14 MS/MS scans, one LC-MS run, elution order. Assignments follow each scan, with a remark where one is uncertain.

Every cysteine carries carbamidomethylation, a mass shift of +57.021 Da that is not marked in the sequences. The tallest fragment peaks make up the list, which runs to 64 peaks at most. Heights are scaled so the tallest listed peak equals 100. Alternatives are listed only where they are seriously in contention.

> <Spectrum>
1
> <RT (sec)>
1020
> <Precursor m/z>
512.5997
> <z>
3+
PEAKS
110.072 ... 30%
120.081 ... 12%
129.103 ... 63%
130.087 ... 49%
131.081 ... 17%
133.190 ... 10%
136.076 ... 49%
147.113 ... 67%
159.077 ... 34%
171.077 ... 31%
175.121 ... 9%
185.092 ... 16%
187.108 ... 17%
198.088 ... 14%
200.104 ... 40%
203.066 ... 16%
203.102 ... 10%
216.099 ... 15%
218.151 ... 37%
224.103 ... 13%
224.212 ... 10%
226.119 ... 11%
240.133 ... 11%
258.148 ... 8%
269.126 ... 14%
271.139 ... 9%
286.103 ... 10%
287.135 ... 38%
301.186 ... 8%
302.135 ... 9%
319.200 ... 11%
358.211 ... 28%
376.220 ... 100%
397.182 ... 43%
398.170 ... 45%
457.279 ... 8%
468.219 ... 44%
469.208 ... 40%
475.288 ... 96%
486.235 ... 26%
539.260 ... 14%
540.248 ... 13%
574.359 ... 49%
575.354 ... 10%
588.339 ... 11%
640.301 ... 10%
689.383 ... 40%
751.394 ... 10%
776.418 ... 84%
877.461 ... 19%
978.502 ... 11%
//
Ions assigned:
* 129.103 = y1-H2O
* 130.087 = y1-NH3
* 131.081 = int SA-CO
* 147.113 = y1
* 159.077 = int SA
* 185.092 = int TT-H2O
* 198.088 = b2-H2O
* 200.104 = int AQ
* 203.066 = int SD
* 203.102 = int TT
* 216.099 = b2
* 218.151 = y2
* 240.133 = int VGT-H2O
* 258.148 = int VGT
* 269.126 = b3-H2O
* 271.139 = int AQA
* 287.135 = b3
* 301.186 = y3-H2O
* 302.135 = int SDV
* 319.200 = y3
* 358.211 = y4-H2O
* 376.220 = y4
* 397.182 = b4-H2O
* 398.170 = b4-NH3
* 457.279 = y5-H2O
* 468.219 = b5-H2O
* 469.208 = b5-NH3
* 475.288 = y5
* 486.235 = b5
* 539.260 = b6-H2O
* 540.248 = b6-NH3
* 574.359 = y6
* 640.301 = b7-H2O
* 689.383 = y7
* 776.418 = y8
* 877.461 = y9
* 978.502 = y10
Leading candidate: QSAQAATTSDVVGTAK picked at isotope +1 (0.99)

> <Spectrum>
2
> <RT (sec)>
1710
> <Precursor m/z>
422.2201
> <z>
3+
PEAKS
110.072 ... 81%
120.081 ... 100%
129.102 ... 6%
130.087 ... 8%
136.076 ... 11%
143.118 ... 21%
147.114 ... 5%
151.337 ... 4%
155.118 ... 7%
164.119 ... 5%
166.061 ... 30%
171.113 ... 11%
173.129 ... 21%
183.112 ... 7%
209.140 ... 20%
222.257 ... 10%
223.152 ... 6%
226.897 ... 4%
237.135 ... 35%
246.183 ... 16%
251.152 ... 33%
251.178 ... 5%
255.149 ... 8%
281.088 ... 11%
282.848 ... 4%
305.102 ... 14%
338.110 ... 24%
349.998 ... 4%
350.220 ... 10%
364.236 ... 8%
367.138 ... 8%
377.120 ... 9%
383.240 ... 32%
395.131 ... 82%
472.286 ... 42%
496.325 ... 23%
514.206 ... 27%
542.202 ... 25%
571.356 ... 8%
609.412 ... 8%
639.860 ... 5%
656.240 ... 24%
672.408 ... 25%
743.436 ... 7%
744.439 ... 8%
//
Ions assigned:
* 110.072 = H immonium
* 120.081 = F immonium
* 129.102 = y1-H2O
* 130.087 = y1-NH3
* 147.114 = y1
* 166.061 = b1
* 209.140 = int HV-CO
* 237.135 = int HV
* 246.183 = y2
* 251.152 = int IH
* 281.088 = b2
* 338.110 = b3
* 350.220 = int IHV
* 364.236 = int IIH
* 367.138 = a4
* 377.120 = b4-H2O
* 383.240 = y3
* 395.131 = b4
* 496.325 = y4
* 514.206 = a5
* 542.202 = b5
* 609.412 = y5
* 656.240 = b6
Leading candidate: (fo)-HDGGFNIIHVK (0.90)

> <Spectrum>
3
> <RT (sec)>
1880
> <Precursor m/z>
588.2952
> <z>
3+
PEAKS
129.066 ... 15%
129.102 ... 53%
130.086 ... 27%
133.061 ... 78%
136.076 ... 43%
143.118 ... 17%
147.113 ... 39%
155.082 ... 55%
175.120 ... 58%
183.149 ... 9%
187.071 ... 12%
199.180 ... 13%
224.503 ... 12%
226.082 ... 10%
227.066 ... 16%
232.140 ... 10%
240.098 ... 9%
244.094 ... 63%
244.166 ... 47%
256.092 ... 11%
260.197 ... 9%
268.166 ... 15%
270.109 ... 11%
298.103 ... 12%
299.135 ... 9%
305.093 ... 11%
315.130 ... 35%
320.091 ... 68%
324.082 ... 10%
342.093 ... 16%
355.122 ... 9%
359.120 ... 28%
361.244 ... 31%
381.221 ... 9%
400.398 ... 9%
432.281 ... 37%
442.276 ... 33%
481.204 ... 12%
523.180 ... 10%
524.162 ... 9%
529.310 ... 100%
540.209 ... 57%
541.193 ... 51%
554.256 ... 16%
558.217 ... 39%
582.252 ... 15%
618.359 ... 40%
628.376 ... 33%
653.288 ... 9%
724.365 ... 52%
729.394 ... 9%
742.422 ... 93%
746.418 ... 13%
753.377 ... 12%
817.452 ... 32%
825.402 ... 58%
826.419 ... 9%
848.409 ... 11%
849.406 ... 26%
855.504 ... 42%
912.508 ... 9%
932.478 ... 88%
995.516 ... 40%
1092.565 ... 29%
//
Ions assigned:
* 129.102 = y1-H2O
* 130.086 = y1-NH3
* 147.113 = y1
* 232.140 = y4-NH3²⁺
* 244.166 = y2
* 268.166 = int IPG
* 298.103 = b3-NH3
* 315.130 = b3
* 381.221 = y3
* 481.204 = int DT(fo)VH
* 540.209 = b5-H2O
* 541.193 = b5-NH3
* 558.217 = b5
* 653.288 = b6-H2O
* 724.365 = y6
* 825.402 = y7
* 995.516 = y9
* 1092.565 = y10
Leading candidate: QGEQDIPGLTDT(fo)VHPK (0.85); else something else (0.15)

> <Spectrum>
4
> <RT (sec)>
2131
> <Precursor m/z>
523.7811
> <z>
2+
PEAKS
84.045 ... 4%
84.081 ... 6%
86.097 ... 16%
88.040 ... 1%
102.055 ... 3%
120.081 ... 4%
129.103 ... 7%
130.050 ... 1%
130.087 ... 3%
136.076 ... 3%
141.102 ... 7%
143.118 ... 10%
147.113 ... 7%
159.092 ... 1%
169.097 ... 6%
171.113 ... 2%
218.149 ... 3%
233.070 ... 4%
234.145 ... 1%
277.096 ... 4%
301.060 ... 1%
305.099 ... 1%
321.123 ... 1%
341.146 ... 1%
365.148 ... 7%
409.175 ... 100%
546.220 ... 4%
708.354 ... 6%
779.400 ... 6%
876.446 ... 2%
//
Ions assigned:
* 84.081 = K-NH3 immonium
* 86.097 = L/I immonium
* 88.040 = D immonium
* 120.081 = F immonium
* 129.103 = y1-H2O
* 130.087 = y1-NH3
* 143.118 = a2
* 147.113 = y1
* 171.113 = b2
* 218.149 = y2
* 546.220 = int PAFS(fo)D
* 708.354 = y6
* 779.400 = y7
* 876.446 = y8
Leading candidate: AVPAFS(fo)DIAK (0.85); else something else (0.15)

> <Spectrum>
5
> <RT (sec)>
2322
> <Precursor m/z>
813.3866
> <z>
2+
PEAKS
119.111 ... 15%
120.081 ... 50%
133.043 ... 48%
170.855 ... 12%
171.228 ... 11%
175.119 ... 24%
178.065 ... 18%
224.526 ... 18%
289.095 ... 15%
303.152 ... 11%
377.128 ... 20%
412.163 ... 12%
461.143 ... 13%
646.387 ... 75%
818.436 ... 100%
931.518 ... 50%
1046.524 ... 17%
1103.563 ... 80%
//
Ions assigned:
* 120.081 = F immonium
* 133.043 = C(cam) immonium
* 175.119 = y1
* 289.095 = int CQ
* 377.128 = b3-H2O
* 461.143 = int CQGD
* 646.387 = y6
* 818.436 = y8
* 931.518 = y9
* 1103.563 = y11
Leading candidate: FSCQGDIGN(deam)GSITLR (0.90)

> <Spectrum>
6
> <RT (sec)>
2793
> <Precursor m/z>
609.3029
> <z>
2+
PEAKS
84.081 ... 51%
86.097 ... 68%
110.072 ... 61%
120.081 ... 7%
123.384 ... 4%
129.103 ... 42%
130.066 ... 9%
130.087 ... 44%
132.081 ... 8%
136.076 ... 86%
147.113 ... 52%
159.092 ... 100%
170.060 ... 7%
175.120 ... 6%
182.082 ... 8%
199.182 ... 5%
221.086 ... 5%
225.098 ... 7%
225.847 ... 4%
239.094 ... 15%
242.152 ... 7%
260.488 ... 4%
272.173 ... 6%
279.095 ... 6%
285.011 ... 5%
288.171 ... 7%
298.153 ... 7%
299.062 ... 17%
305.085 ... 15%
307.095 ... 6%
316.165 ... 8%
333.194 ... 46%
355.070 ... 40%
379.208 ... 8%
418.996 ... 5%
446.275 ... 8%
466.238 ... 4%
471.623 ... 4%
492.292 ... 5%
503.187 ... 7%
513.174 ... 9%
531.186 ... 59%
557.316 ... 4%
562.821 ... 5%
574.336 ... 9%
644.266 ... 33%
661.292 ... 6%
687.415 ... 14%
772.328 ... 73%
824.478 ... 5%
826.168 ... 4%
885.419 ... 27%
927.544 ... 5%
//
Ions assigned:
* 84.081 = K-NH3 immonium
* 86.097 = L/I immonium
* 110.072 = H immonium
* 129.103 = y1-H2O
* 130.087 = y1-NH3
* 136.076 = Y immonium
* 147.113 = y1
* 159.092 = W immonium
* 225.098 = int SH
* 242.152 = int IQ
* 279.095 = a2
* 307.095 = b2
* 316.165 = y2-NH3
* 333.194 = y2
* 379.208 = int HIQ
* 446.275 = y3
* 466.238 = int SHIQ
* 492.292 = int HIQI
* 503.187 = a4
* 513.174 = b4-H2O
* 531.186 = b4
* 557.316 = y4-NH3
* 574.336 = y4
* 644.266 = b5
* 687.415 = y5
* 772.328 = b6
* 824.478 = y6
* 885.419 = b7
Leading candidate: (fo)-DYSHIQIWK (0.70); else DYS(fo)HIQIWK (0.15); else something else (0.15)

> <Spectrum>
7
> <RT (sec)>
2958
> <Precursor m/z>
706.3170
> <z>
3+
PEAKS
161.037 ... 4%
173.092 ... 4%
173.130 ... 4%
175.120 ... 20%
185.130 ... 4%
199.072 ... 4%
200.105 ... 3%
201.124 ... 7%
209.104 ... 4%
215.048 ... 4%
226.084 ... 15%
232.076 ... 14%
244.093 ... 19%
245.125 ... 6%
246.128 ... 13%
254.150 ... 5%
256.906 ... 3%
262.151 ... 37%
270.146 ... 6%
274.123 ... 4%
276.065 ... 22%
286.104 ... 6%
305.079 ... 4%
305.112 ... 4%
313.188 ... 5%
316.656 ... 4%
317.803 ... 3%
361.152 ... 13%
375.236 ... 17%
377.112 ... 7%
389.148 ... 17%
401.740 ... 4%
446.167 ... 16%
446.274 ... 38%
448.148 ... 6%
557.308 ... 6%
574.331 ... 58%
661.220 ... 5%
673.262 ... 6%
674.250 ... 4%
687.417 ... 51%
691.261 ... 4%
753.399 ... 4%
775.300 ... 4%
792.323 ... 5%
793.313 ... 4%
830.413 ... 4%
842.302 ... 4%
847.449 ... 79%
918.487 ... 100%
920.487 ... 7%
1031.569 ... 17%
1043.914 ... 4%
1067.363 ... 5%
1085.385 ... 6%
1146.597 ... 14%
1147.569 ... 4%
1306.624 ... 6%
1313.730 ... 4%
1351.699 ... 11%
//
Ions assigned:
* 173.092 = int AT
* 173.130 = int IS-CO
* 175.120 = y1
* 185.130 = int IA
* 200.105 = int QA
* 201.124 = int IS
* 226.084 = b2-H2O
* 232.076 = int AC
* 244.093 = b2
* 245.125 = y2-NH3
* 246.128 = int CL-CO
* 262.151 = y2
* 274.123 = int CL
* 276.065 = int CD
* 313.188 = int LQA
* 375.236 = y3
* 377.112 = int TCD
* 389.148 = b3-H2O
* 446.167 = b4-H2O
* 446.274 = y4
* 448.148 = int ATCD
* 557.308 = y5-NH3
* 574.331 = y5
* 687.417 = y6
* 792.323 = b8-H2O
* 830.413 = y7-NH3
* 847.449 = y7
* 918.487 = y8
* 1031.569 = y9
* 1085.385 = b10
* 1146.597 = y10
* 1306.624 = y11
Leading candidate: ENYGSSATCDIACLQAISR picked at isotope +1 (0.99)

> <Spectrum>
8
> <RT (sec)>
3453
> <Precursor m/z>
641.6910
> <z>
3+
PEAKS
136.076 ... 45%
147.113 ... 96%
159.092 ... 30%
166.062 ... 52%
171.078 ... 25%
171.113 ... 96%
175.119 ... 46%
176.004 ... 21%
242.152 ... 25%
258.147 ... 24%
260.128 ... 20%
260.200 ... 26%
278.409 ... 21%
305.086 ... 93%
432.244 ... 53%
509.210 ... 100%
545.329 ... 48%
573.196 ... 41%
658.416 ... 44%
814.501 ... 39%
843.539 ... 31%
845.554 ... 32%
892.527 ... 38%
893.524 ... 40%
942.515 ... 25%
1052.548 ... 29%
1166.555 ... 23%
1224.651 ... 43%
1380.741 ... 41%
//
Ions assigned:
* 147.113 = y1
* 171.113 = b2
* 242.152 = int AIG
* 258.147 = b3
* 432.244 = y4
* 545.329 = y5
* 658.416 = y6
* 814.501 = y8
* 1052.548 = y10
* 1166.555 = b13
* 1224.651 = y12
* 1380.741 = y14
Leading candidate: LGSTAIGVATSEGVILGVEK, carrying a sodium ion in place of a proton (+21.982 Da) at an undetermined site (0.90)

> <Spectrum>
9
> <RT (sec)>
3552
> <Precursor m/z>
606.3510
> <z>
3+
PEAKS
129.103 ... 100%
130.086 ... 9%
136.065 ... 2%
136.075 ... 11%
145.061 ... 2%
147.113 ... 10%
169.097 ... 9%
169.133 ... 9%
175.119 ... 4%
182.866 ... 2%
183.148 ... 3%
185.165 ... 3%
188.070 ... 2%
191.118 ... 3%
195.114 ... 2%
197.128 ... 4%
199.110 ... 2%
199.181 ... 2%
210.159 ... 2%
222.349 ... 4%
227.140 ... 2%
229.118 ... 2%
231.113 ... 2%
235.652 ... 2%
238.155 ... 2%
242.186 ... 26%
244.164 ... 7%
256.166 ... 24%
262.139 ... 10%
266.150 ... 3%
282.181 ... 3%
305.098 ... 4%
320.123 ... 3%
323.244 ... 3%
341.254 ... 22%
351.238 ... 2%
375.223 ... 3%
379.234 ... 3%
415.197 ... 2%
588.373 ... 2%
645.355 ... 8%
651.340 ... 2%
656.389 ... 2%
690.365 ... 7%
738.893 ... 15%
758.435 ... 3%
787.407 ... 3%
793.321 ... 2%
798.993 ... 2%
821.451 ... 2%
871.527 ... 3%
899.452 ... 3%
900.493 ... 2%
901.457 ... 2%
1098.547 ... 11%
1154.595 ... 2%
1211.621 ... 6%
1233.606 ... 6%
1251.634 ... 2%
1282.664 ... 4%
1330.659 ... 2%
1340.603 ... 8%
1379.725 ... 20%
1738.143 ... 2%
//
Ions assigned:
* 129.103 = y1-H2O
* 130.086 = y1-NH3
* 147.113 = y1
* 199.110 = y3²⁺
* 242.186 = b2
* 256.166 = int AIA
* 266.150 = int PPA
* 282.181 = int PAI
* 323.244 = b3-H2O
* 341.254 = b3
* 351.238 = b7-H2O²⁺
* 379.234 = int PPAI
* 690.365 = y12²⁺
* 738.893 = y13²⁺
* 899.452 = y7
* 1098.547 = y9
* 1211.621 = y10
* 1282.664 = y11
* 1379.725 = y12
Leading candidate: LKVPPAIAQFQQVLDK + a sodium ion in place of a proton (+21.982 Da) (site open) (0.90)

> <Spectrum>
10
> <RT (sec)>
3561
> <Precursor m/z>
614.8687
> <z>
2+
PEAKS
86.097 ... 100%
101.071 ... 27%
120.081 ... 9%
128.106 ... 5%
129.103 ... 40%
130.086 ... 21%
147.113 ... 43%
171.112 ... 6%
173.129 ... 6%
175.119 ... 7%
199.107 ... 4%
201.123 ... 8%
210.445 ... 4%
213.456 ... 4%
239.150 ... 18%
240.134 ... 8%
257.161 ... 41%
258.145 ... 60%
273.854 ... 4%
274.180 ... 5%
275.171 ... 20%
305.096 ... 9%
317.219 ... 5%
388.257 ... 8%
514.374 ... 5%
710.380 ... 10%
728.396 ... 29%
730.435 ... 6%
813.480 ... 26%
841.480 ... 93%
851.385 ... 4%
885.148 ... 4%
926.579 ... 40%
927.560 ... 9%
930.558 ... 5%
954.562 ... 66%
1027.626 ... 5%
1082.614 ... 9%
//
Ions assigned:
* 86.097 = L/I immonium
* 101.071 = Q immonium
* 129.103 = y1-H2O
* 130.086 = y1-NH3
* 147.113 = y1
* 173.129 = int SL-CO
* 201.123 = int SL
* 257.161 = y2-H2O
* 258.145 = y2-NH3
* 275.171 = y2
* 388.257 = y3
* 710.380 = b6-H2O
* 728.396 = b6
* 813.480 = a7
* 841.480 = b7
* 954.562 = b8
* 1082.614 = b9
Leading candidate: (fo)-IRELTSLIQK (0.25); else IRELTS(fo)LIQK (0.10); else something else (0.65)

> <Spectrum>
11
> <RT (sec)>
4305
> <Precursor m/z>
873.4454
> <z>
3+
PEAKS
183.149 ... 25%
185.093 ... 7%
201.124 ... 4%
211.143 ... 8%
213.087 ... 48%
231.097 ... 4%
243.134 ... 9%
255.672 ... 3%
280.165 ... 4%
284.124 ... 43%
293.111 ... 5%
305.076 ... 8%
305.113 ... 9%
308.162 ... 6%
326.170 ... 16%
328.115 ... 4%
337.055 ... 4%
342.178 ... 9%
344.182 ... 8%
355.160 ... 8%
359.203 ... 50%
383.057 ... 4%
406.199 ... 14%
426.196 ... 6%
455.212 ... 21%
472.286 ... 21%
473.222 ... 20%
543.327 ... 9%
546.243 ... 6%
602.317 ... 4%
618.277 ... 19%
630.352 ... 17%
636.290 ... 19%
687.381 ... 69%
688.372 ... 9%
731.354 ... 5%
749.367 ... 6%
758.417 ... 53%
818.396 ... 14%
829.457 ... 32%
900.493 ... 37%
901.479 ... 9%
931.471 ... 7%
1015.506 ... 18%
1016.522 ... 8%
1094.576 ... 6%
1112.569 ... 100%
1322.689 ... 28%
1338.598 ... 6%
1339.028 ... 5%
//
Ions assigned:
* 183.149 = int PL-CO
* 185.093 = int PS
* 201.124 = int IS
* 211.143 = int PL
* 213.087 = b2-H2O
* 231.097 = b2
* 243.134 = int LE
* 284.124 = int PDA
* 293.111 = int EY
* 326.170 = b3-H2O
* 342.178 = y3-NH3
* 344.182 = b3
* 355.160 = int PDAA
* 359.203 = y3
* 406.199 = int LEY
* 426.196 = int PDAAA
* 455.212 = b4-H2O
* 472.286 = y4
* 473.222 = b4
* 543.327 = y5
* 618.277 = b5-H2O
* 630.352 = y6
* 636.290 = b5
* 687.381 = y7
* 731.354 = b6-H2O
* 749.367 = b6
* 758.417 = y8
* 818.396 = b7-H2O
* 829.457 = y9
* 900.493 = y10
* 931.471 = b8-H2O
* 1015.506 = y11
* 1094.576 = y12-H2O
* 1112.569 = y12
* 1322.689 = y14
Leading candidate: ETLEYISLEDTPLPDAAAGSALPSR picked at isotope +2 (0.99)

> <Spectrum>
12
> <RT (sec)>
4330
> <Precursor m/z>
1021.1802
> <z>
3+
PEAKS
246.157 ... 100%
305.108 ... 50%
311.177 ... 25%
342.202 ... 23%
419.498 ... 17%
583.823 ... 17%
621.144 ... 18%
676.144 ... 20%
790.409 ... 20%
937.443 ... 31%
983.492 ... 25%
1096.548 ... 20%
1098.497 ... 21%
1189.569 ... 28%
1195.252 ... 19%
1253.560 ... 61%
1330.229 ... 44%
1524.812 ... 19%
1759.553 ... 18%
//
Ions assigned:
* 246.157 = y2
* 342.202 = b3
* 790.409 = y8
* 937.443 = y9
* 1189.569 = y12-CH4SO
* 1253.560 = y12
* 1524.812 = b14
Leading candidate: LIDPSSVSHIFQISPSVGCVM(ox)TGSIADAR picked at isotope +1 (0.60); else something else (0.40)

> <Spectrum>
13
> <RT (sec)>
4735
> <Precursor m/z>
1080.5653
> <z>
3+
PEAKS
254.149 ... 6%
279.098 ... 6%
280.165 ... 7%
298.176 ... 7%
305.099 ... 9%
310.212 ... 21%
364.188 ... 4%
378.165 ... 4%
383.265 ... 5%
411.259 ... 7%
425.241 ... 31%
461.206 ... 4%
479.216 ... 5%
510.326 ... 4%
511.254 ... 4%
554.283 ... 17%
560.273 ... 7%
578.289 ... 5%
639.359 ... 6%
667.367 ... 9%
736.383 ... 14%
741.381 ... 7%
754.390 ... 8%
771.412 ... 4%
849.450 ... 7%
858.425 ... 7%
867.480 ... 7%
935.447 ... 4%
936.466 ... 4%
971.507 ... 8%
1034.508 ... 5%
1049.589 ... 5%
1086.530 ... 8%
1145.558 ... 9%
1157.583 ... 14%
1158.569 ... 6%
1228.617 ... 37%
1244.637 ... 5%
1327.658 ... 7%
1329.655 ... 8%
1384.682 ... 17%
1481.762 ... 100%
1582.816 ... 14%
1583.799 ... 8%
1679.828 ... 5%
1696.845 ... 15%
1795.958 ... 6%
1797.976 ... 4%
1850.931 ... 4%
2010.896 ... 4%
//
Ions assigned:
* 254.149 = int PGV
* 279.098 = int YD
* 280.165 = b3-H2O
* 298.176 = b3
* 310.212 = int PLV
* 364.188 = int SLY
* 378.165 = int YDV
* 383.265 = a4
* 411.259 = b4
* 425.241 = int PLVD
* 510.326 = b5
* 554.283 = int PLVDE
* 667.367 = int PLVDEL
* 736.383 = b7-H2O
* 741.381 = y15²⁺
* 754.390 = b7
* 771.412 = y7
* 858.425 = y8
* 867.480 = b8
* 971.507 = y9
* 1049.589 = b10-H2O
* 1086.530 = y10
* 1157.583 = y11
* 1228.617 = y12
* 1327.658 = b12-H2O
* 1384.682 = y14
* 1481.762 = y15
* 1582.816 = y16
* 1679.828 = y17-NH3
* 1696.845 = y17
Leading candidate: LSPLVDELSLYDVVNTPGVAADLSHIS(fo)STAK (0.25); else LSPLVDELSLYDVVNTPGVAADLSHISS(fo)TAK (0.25); else LSPLVDELSLYDVVNTPGVAADLS(fo)HISSTAK (0.25); else LSPLVDELSLYDVVNTPGVAADLSHISST(fo)AK (0.10)

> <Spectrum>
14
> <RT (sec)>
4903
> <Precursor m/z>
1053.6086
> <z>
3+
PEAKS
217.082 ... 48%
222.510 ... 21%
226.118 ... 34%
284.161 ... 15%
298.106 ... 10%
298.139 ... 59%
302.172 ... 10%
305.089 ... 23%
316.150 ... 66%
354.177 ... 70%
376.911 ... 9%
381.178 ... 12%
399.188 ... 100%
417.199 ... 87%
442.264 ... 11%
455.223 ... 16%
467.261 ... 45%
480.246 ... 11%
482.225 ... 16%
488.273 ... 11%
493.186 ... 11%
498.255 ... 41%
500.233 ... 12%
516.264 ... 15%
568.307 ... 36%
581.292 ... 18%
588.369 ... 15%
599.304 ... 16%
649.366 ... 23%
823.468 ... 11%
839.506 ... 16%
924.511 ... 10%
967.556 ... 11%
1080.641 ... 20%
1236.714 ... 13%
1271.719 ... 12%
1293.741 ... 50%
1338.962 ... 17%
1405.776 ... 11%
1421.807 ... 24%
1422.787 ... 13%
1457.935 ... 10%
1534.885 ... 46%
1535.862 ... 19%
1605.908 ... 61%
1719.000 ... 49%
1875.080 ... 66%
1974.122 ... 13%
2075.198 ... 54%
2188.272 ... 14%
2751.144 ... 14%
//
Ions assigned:
* 217.082 = int DT
* 226.118 = int PQ
* 298.139 = b3-H2O
* 316.150 = b3
* 354.177 = int PQQ
* 399.188 = b4-H2O
* 417.199 = b4
* 442.264 = int QITV
* 455.223 = int TPQQ
* 467.261 = int PQQI
* 498.255 = b5-H2O
* 516.264 = b5
* 568.307 = int PQQIT
* 588.369 = y5
* 599.304 = b6-H2O
* 967.556 = y8
* 1080.641 = y9
* 1236.714 = y11
* 1293.741 = y12
* 1421.807 = y13
* 1534.885 = y14
* 1535.862 = b15-NH3
* 1605.908 = y15
* 1719.000 = y16
* 1875.080 = y18
* 2075.198 = y20
* 2188.272 = y21
Leading candidate: TVDTVTPQQITVGVLALQGGVIEHISLLQK picked at isotope +1 (0.80); else TVDTVTPQ(deam)QITVGVLALQGGVIEHISLLQK (0.10); else TVDTVTPQQ(deam)ITVGVLALQGGVIEHISLLQK (0.05)

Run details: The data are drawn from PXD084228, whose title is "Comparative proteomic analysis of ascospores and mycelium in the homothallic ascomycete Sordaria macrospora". The analysed material came from Sordaria macrospora. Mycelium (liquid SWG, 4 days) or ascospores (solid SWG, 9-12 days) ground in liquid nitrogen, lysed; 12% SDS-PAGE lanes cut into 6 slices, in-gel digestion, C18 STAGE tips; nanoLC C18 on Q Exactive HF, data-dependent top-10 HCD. Digestion: trypsin. Instrument: Q Exactive HF; fragmentation: HCD.